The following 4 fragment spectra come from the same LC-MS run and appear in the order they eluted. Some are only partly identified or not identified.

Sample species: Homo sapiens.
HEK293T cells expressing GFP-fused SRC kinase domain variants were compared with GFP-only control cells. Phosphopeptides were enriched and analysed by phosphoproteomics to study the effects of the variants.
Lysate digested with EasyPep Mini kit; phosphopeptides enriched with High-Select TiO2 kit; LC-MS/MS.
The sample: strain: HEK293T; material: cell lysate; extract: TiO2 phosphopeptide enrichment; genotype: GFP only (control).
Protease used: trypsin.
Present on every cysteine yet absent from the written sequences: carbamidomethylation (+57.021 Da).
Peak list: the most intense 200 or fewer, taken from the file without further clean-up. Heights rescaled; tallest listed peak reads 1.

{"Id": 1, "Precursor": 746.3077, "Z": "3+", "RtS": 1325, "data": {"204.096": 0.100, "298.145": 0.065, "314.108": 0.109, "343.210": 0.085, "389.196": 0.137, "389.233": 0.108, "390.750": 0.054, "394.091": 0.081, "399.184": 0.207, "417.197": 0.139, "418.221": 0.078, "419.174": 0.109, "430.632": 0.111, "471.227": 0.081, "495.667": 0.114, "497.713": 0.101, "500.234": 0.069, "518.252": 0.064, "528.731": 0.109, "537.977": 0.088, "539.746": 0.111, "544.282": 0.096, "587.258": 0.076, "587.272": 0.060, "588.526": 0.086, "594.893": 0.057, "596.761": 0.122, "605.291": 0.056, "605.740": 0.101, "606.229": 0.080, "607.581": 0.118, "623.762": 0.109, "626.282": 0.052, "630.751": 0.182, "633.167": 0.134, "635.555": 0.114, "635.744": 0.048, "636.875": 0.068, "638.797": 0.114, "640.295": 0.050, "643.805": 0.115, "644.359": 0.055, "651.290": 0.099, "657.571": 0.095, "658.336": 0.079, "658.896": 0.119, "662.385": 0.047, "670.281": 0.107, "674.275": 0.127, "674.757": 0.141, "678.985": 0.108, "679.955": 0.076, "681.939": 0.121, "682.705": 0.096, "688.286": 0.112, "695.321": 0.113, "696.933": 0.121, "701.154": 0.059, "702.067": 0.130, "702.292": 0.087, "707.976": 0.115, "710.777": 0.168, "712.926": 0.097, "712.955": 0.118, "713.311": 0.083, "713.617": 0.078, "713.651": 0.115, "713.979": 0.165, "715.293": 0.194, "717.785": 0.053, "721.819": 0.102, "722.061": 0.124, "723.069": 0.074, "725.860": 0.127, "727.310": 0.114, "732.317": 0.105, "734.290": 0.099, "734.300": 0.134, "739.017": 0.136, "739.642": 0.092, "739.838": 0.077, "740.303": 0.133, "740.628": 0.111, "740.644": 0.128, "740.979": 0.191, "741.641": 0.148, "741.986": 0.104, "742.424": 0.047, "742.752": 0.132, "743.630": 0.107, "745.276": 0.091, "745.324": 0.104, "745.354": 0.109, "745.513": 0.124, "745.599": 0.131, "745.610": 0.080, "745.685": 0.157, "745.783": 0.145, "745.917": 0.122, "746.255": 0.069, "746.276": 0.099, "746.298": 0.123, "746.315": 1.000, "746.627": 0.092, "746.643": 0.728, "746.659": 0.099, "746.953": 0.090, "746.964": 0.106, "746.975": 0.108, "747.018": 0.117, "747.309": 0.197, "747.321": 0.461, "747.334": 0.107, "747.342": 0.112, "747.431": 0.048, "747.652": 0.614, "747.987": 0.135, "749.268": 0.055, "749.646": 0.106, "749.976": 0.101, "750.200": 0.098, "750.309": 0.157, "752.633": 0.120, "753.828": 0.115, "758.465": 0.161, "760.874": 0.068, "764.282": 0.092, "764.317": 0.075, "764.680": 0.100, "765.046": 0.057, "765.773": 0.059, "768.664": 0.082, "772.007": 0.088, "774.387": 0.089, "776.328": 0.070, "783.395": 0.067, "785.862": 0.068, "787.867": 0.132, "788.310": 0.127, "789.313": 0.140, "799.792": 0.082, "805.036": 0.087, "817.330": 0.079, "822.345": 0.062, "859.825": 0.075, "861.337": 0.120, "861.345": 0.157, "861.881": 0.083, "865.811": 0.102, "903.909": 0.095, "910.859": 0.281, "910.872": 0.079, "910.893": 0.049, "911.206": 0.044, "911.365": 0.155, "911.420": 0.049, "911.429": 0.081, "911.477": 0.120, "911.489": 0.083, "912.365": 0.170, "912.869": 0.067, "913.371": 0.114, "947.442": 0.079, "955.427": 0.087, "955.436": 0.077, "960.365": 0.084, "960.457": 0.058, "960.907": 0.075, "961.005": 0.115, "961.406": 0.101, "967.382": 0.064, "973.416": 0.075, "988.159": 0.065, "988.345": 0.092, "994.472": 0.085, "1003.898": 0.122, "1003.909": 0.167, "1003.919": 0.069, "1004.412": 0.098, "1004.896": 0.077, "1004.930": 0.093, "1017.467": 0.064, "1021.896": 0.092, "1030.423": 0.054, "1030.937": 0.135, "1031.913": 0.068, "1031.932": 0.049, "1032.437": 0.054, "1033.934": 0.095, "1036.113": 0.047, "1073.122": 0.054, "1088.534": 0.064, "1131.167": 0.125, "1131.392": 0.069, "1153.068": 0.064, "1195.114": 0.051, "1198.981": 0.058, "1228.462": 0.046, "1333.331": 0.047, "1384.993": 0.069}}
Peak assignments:
630.751	y_11^2
788.310	y_14^2 +PMS
910.859	y_17^2 +TSG
1003.909	y_19^2 +SV
417.197	b_4
399.184	b_4-H2O
500.234	b_5-H2O
740.303	precursor-H2O^3
740.628	precursor-NH3^3
740.644	precursor-H2O^3 M+1
740.979	precursor-H2O^3 M+2
1004.412	y_19^2 M+1
Ranked matches:
1) TESVTSGPMSPEGS[Phospho]PSKS[Phospho]PSK (possible)
2) TESVTSGPMSPEGS[Phospho]PS[Phospho]KSPSK (unlikely)
3) TESVTSGPMSPEGSPS[Phospho]KS[Phospho]PSK (unlikely)
4) TESVTSGPMS[Phospho]PEGSPSKS[Phospho]PSK (unlikely)
Localization is not certain.
Neutral mass: 2235.901 Da

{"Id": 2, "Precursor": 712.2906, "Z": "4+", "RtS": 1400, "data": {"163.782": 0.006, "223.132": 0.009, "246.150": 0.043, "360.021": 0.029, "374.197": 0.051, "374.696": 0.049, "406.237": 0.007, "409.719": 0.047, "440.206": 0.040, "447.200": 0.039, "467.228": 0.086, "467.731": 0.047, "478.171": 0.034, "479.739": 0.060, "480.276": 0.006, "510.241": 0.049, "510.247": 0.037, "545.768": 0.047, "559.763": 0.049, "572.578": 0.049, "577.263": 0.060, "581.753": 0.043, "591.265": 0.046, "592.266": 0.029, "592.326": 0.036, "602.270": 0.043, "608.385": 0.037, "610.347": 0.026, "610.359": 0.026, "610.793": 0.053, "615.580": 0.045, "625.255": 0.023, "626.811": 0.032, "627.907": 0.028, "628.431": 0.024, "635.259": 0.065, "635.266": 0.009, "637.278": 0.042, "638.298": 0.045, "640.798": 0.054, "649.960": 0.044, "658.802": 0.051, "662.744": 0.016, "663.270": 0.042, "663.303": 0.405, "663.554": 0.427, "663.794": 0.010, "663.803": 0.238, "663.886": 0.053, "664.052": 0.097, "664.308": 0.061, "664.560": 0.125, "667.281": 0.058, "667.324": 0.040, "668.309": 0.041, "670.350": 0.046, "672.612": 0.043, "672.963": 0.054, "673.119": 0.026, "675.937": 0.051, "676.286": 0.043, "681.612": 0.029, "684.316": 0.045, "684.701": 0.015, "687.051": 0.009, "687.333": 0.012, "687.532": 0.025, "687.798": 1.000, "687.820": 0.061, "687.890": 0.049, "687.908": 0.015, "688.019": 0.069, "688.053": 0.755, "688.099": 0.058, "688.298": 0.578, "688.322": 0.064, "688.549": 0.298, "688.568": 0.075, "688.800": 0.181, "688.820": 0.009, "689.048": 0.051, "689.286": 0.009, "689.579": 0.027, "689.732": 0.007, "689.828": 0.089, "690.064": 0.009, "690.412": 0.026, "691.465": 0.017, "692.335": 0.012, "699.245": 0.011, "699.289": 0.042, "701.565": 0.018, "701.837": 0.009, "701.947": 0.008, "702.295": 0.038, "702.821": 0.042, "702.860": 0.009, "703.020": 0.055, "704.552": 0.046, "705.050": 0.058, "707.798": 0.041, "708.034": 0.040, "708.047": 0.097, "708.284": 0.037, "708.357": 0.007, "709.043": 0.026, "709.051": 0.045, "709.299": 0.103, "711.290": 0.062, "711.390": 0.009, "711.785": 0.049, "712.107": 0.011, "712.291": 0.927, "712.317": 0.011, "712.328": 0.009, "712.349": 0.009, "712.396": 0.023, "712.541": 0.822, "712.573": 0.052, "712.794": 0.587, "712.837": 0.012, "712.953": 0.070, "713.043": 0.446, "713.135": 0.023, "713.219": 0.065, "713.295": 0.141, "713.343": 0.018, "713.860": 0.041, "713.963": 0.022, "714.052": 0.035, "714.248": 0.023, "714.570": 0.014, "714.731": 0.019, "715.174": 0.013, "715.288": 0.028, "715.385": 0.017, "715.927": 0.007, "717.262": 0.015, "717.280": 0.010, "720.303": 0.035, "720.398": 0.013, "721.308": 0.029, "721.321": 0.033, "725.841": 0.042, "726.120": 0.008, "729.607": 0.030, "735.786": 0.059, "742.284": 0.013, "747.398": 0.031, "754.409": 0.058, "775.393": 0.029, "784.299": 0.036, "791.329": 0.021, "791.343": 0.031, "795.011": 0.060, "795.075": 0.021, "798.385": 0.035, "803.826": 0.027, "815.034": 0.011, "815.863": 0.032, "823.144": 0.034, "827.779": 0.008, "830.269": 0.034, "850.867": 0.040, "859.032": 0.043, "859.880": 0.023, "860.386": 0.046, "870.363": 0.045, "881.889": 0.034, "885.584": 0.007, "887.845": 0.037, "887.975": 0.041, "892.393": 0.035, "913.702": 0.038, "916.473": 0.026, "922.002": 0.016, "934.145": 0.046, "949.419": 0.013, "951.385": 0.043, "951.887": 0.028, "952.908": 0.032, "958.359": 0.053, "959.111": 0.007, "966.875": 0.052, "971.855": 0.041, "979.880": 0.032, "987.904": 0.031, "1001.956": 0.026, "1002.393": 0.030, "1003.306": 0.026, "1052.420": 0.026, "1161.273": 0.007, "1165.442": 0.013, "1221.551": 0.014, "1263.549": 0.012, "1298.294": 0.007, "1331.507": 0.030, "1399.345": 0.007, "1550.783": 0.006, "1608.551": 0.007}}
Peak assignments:
775.393	y_6
510.241	y_8^2 +DE
784.299	y_12^2
747.398	b_6
374.197	b_6^2
409.719	b_7^2 +A
467.228	b_8^2 +D
689.828	b_12^2
971.855	b_16^2
602.270	y_10-H3PO4^2
592.326	b_5-H2O
581.753	b_10-H2O^2
687.798	precursor-H3PO4^4
707.798	precursor-H2O^4
708.034	precursor-NH3^4
712.291	precursor^4
374.696	b_6^2 M+1
467.731	b_8^2 M+1
708.047	precursor-H2O^4 M+1
708.284	precursor-NH3^4 M+1
Ranked matches:
1) RLPQDHADSCVVS[Phospho]S[Phospho]DDEELSRDR (possible)
2) RLPQDHADS[Phospho]CVVSS[Phospho]DDEELSRDR (unlikely)
3) RLPQDHADS[Phospho]CVVS[Phospho]SDDEELSRDR (unlikely)
Localization is not certain.
Taxon: Homo sapiens | Neutral mass: 2845.133 Da

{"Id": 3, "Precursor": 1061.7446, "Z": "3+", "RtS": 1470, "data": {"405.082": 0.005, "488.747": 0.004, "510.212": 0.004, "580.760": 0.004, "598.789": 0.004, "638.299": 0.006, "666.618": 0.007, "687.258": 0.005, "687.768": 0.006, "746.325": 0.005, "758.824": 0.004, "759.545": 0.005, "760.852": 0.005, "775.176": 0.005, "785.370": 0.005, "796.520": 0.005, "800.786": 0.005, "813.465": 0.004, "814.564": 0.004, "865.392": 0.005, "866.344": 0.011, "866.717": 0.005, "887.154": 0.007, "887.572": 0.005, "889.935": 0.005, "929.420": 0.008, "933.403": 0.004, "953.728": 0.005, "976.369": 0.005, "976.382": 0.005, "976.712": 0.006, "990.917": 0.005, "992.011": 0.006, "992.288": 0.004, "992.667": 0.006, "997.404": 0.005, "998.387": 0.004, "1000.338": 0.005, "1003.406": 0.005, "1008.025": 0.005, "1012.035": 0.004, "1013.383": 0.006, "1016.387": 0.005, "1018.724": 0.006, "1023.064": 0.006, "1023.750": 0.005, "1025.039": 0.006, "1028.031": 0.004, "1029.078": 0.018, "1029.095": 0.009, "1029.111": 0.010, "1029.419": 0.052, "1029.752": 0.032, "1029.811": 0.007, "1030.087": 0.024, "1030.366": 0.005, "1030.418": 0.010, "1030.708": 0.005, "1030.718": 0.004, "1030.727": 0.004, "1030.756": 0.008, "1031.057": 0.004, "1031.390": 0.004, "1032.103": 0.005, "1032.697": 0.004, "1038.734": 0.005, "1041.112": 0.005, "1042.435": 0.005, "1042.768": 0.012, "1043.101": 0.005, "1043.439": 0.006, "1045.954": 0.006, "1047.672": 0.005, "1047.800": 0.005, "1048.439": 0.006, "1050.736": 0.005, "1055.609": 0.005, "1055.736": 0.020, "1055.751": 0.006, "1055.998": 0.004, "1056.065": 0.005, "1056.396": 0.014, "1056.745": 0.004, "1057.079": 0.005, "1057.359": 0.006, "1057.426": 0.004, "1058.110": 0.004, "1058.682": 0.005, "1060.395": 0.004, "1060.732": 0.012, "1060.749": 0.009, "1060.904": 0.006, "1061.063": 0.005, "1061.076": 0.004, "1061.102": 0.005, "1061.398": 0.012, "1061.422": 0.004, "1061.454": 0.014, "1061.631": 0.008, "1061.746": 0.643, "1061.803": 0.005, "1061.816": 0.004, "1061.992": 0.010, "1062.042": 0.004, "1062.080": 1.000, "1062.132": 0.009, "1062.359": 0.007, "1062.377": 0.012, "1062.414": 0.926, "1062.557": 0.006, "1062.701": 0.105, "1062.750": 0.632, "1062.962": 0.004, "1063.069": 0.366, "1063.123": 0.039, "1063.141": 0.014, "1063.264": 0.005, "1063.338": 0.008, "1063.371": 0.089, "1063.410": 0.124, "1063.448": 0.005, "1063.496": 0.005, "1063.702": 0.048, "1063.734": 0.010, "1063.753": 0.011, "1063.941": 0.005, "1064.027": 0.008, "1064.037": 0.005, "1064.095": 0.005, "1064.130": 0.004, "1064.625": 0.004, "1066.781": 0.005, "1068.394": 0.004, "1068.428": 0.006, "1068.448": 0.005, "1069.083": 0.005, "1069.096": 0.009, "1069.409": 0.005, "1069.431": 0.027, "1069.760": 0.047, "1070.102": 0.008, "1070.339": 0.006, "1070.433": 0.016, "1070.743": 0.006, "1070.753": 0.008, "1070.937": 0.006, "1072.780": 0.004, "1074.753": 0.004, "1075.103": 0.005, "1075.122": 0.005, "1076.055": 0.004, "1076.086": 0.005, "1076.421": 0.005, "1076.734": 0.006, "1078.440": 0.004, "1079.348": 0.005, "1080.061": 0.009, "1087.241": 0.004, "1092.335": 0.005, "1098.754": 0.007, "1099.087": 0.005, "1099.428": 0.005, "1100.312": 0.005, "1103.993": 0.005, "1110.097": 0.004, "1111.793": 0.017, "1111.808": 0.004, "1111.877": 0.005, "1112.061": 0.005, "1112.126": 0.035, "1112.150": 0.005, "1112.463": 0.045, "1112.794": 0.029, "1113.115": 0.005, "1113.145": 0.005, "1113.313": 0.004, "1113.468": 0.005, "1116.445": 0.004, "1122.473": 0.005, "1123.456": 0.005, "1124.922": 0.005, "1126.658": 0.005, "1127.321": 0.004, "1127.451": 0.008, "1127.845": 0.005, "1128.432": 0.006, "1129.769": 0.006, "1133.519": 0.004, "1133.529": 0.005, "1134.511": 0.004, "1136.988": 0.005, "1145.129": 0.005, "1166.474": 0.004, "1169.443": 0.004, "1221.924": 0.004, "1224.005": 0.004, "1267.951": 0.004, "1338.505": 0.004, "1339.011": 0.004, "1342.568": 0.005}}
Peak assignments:
687.258	y_11^2
1116.445	y_19^2
510.212	b_4
638.299	b_5 +K
785.370	b_6 +F
580.760	y_10-H3PO4^2
800.786	y_13-NH3^2
1029.078	precursor-H3PO4^3
1055.736	precursor-H2O^3
1061.746	precursor^3
1029.419	precursor-H3PO4^3 M+1
1029.752	precursor-H3PO4^3 M+2
1030.087	precursor-H3PO4^3 M+3
1056.065	precursor-H2O^3 M+1
1056.396	precursor-H2O^3 M+2
Ranked matches:
1) WAHDKFS[Phospho]GEEGEIEDDES[Phospho]GTENREEK (unlikely)
2) WAHDKFSGEEGEIEDDES[Phospho]GT[Phospho]ENREEK (unlikely)
3) WAHDKFS[Phospho]GEEGEIEDDESGT[Phospho]ENREEK (unlikely)
Localization is not certain.
Neutral mass: 3182.212 Da

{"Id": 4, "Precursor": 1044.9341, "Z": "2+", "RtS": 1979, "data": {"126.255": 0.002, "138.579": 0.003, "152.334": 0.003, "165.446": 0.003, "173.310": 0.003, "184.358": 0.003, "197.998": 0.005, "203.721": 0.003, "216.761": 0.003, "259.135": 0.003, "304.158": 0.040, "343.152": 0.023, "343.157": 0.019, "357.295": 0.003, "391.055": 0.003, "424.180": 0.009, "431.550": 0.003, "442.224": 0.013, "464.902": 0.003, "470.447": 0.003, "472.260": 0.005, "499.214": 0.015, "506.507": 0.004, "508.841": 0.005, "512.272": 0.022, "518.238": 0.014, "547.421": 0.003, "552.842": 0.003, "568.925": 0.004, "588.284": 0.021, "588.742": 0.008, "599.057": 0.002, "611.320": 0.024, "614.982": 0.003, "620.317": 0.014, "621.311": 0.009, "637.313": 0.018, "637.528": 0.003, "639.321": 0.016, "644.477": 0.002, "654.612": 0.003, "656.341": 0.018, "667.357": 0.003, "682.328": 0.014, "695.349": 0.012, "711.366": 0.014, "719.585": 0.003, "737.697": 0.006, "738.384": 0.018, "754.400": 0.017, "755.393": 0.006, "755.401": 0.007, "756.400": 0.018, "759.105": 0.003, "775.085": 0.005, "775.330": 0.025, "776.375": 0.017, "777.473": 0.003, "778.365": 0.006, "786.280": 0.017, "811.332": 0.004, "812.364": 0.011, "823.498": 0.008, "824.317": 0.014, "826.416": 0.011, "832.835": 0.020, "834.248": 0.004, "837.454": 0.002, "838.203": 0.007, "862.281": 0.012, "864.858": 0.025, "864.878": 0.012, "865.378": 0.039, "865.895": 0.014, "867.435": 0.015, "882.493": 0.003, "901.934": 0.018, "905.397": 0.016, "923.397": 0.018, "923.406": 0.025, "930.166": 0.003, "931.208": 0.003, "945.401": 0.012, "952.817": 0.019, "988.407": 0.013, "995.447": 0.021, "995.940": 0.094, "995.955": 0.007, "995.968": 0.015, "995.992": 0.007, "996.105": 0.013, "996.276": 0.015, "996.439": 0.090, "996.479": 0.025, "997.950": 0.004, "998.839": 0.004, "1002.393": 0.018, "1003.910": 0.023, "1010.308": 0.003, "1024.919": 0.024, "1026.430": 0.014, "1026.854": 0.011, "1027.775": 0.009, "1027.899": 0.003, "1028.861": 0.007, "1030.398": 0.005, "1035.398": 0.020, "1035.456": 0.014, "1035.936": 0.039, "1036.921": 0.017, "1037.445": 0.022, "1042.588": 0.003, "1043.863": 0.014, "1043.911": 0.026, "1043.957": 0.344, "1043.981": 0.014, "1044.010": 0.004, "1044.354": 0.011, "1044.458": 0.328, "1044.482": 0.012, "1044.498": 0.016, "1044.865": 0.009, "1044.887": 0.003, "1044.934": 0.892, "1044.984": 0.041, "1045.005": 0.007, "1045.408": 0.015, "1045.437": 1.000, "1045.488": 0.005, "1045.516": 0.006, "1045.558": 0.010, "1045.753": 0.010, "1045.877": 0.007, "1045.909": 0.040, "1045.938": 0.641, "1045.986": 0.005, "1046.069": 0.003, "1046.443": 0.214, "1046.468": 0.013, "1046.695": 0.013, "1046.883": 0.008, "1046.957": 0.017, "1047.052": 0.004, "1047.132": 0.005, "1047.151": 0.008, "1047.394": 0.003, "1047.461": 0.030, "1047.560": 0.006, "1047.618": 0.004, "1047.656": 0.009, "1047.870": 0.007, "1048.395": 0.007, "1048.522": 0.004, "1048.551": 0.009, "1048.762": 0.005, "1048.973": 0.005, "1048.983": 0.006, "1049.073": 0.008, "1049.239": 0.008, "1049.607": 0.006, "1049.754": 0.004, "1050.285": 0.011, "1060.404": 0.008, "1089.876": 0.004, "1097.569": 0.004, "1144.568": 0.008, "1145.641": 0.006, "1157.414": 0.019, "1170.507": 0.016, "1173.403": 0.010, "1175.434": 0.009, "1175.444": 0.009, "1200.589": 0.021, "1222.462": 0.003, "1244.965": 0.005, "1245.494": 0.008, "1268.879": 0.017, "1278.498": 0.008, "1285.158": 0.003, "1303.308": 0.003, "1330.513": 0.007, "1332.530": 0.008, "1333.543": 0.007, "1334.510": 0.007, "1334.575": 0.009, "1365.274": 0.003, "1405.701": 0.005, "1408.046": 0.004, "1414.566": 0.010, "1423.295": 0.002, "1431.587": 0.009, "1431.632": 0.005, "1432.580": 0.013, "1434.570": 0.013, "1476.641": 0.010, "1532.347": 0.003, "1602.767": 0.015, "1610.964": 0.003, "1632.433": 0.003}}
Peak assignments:
304.158	y_2 +ER
812.364	y_6
824.317	y_13^2
343.157	b_3 +DNL
442.224	b_4 +V
1047.461	b_9
775.330	y_13-H3PO4^2
864.858	y_14-H2O^2
711.366	b_7-H2O
1030.398	b_9-NH3
995.940	precursor-H3PO4^2
1035.936	precursor-H2O^2
Ranked matches:
1) DNLVSSIHT[Phospho]DDS[Phospho]LEVER (possible)
2) DNLVSS[Phospho]IHTDDS[Phospho]LEVER (unlikely)
3) DNLVSS[Phospho]IHT[Phospho]DDSLEVER (unlikely)
Localization is not certain.
Neutral mass: 2087.854 Da